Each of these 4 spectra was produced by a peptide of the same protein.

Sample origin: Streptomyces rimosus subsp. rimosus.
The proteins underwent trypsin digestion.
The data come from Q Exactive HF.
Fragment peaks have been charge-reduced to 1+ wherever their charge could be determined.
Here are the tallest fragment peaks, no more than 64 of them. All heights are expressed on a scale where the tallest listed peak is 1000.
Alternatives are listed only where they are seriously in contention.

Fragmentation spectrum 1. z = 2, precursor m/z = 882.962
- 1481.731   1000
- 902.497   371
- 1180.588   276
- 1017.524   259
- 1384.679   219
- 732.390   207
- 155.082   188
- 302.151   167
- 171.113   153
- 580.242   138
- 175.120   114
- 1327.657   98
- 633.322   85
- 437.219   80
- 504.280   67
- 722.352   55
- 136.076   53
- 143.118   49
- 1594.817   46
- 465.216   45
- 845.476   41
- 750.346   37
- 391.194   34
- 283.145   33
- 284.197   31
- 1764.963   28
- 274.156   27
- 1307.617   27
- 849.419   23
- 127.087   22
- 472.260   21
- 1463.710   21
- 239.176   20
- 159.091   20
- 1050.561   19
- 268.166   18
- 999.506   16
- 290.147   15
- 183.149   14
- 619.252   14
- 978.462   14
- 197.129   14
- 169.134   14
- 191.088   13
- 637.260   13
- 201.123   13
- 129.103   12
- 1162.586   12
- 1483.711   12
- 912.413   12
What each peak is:
y13	1481.731
y8	902.497
y10	1180.588
y9	1017.524
y12	1384.679
y6	732.390
int PG	155.082
int PGF	302.151
b2	171.113
int PGFYD	580.242
y1	175.120
y11	1327.657
y5	633.322
y4	504.280
immonium Y	136.076
a2	143.118
y14	1594.817
int PGFY	465.216
y7	845.476
y3	391.194
b3	284.197
int PG-CO	127.087
y13-H2O	1463.710
int IPG	268.166
y9-H2O	999.506
y2	290.147
int PGFYDG	637.260
y10-H2O	1162.586
Proposed peptide: VAIPGFYDGIVELTDR 99%

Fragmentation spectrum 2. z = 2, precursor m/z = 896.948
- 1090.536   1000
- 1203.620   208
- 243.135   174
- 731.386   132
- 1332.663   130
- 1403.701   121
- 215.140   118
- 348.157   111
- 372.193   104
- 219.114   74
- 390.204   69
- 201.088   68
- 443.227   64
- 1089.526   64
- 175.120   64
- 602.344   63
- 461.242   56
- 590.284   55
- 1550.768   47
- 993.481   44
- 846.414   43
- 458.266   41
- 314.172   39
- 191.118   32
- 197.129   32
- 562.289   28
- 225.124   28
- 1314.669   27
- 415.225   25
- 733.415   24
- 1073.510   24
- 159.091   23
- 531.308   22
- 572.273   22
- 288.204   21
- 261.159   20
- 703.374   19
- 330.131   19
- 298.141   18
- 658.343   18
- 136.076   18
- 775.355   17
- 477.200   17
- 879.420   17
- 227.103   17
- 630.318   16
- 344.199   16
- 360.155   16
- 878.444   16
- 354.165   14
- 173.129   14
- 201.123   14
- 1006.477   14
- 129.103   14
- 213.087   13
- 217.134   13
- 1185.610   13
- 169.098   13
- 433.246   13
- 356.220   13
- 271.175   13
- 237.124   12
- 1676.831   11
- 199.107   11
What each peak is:
y9	1090.536
y10	1203.620
b2	243.135
y6	731.386
y11	1332.663
y12	1403.701
a2	215.140
int FAE	348.157
b3-H2O	372.193
int FA	219.114
b3	390.204
int AE	201.088
b4-H2O	443.227
y1	175.120
y5	602.344
b4	461.242
b5	590.284
y13	1550.768
y8	993.481
y7	846.414
int AEL	314.172
int FA-CO	191.118
a5	562.289
b2-H2O	225.124
y9-NH3	1073.510
immonium W	159.091
y4	531.308
b5-H2O	572.273
y2	288.204
int LF	261.159
b6	703.374
int PFD	360.155
y10-H2O	1185.610
a4	433.246
y2-NH3	271.175
Proposed peptide: ELFAELPFDEAGWLR 99%

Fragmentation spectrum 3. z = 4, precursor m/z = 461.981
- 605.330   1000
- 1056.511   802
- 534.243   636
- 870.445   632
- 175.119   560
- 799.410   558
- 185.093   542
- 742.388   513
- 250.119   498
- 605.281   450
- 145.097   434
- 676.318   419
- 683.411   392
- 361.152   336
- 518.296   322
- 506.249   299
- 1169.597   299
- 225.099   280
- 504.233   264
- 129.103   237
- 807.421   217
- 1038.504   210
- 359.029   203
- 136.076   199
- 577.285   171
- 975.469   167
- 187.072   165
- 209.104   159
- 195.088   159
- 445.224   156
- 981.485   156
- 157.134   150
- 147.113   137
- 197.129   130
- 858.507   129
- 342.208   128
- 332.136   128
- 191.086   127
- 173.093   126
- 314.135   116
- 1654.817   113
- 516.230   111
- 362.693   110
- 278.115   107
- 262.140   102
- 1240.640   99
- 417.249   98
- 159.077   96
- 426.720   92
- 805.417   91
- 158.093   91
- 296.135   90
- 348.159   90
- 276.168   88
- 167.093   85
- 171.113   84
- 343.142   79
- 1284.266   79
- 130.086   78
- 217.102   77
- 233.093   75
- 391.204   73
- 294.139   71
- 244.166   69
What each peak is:
y5	605.330
y10	1056.511
b5	534.243
y8	870.445
y1	175.119
y7	799.410
y6	742.388
b6	605.281
a2	145.097
b7	676.318
y4	518.296
a5	506.249
y11	1169.597
int HS	225.099
y10-H2O	1038.504
a6	577.285
b10	975.469
int GE	187.072
int AH	209.104
int GH	195.088
y9-H2O	981.485
b2	173.093
y16-H2O	1654.817
b5-H2O	516.230
y6-H2O²⁺	362.693
y12	1240.640
y3	417.249
int GE-CO	159.077
y8-H2O²⁺	426.720
y1-NH3	158.093
int AHS	296.135
int GH-CO	167.093
int LG	171.113
y7-H2O²⁺	391.204
b6-H2O²⁺	294.139
Proposed peptide: TAHSHAALGEAGHSTLER 99%

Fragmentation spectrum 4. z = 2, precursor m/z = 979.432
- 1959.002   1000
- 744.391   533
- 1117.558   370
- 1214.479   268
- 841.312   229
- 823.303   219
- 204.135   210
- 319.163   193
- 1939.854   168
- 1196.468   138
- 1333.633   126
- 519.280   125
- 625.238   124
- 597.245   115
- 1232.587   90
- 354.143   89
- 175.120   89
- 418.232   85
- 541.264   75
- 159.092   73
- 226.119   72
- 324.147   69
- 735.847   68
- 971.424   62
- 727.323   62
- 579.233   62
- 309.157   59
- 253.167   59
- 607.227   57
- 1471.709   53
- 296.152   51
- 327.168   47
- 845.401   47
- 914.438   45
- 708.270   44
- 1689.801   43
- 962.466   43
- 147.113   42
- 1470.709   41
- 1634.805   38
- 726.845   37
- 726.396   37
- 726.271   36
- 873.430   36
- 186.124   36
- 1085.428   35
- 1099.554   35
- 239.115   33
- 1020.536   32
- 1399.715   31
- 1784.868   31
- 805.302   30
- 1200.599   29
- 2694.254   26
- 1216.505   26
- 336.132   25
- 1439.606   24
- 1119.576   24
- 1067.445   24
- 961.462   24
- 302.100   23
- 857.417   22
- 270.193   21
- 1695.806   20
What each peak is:
y7	744.391
y10	1117.558
b10	1214.479
b7	841.312
b7-H2O	823.303
y2	204.135
y3	319.163
b10-H2O	1196.468
y12	1333.633
y5	519.280
b5	625.238
a5	597.245
y11	1232.587
int HTD	354.143
y4	418.232
int PQTVD	541.264
immonium W	159.092
int PQ	226.119
int WH	324.147
y13²⁺	735.847
int PQT-H2O	309.157
b5-H2O	607.227
y13 iso1	1471.709
int WH-CO	296.152
int PQT	327.168
b6-H2O	708.270
y1	147.113
y13	1470.709
y13-H2O²⁺	726.845
y8	873.430
y2-H2O	186.124
b9	1085.428
y10-H2O	1099.554
int HT	239.115
int HTD-H2O	336.132
b12	1439.606
b3	302.100
Proposed peptide: EDGWHTDPFEPQTVDGK 99%

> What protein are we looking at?
Succinyl-diaminopimelate desuccinylase (dapE2, A0ABY3YYW8).

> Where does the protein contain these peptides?
EDGWHTDPFEPQTVDGK (101-117), VAIPGFYDGIVELTDR (250-265), ELFAELPFDEAGWLR (268-282), TAHSHAALGEAGHSTLER (283-300).

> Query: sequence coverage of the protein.
Sequence coverage is 14% (66 of 466 residues).